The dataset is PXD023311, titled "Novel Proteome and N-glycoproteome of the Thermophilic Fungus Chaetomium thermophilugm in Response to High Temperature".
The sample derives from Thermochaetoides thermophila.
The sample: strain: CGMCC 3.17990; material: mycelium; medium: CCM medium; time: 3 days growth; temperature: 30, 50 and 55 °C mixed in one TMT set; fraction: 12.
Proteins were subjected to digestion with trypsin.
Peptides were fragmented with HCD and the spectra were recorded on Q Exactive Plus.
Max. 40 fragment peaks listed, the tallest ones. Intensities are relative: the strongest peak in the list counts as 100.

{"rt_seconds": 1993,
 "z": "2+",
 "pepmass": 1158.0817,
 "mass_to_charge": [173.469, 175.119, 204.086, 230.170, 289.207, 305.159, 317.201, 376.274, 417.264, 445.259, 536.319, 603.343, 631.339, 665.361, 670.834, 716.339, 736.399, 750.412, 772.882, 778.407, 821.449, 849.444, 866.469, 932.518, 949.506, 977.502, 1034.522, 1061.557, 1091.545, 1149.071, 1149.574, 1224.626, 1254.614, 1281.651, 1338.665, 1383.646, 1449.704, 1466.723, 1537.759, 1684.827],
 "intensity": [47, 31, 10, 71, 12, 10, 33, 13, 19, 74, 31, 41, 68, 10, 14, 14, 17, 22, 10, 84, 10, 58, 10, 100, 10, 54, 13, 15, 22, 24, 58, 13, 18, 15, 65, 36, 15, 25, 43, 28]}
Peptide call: [+229.1629]-SQWFAQGGYEPVAETLFR [99%]
Modified residues: a TMT 6/10/11-plex tag on the N-terminus
Calculated monoisotopic mass: 2314.1585 Da
Precursor error: -4.2 ppm
Intensity explained: 91%
Bonds covered: 14 of 17
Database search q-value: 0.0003
Residues whose order the peaks leave open: P11-V12, T15-F17
Fragment matches: 175.12 y_1; 230.17 whole tag; 289.21 a_1; 305.16 y_2-NH3; 317.20 b_1; 417.26 a_2; 445.26 b_2; 536.32 y_4; 603.34 a_3; 631.34 b_3; 665.36 y_5; 736.40 y_6; 750.41 a_4; 778.41 b_4; 821.45 a_5; 849.44 b_5; 932.52 y_8; 949.51 a_6; 977.50 b_6; 1034.52 b_7; 1061.56 y_9; 1091.55 b_8; 1149.07 parent-H2O^2; 1149.57 parent-NH3^2; 1224.63 y_10; 1254.61 b_9; 1281.65 y_11; 1338.67 y_12; 1383.65 b_10; 1449.70 y_13-NH3; 1466.72 y_13; 1537.76 y_14; 1684.83 y_15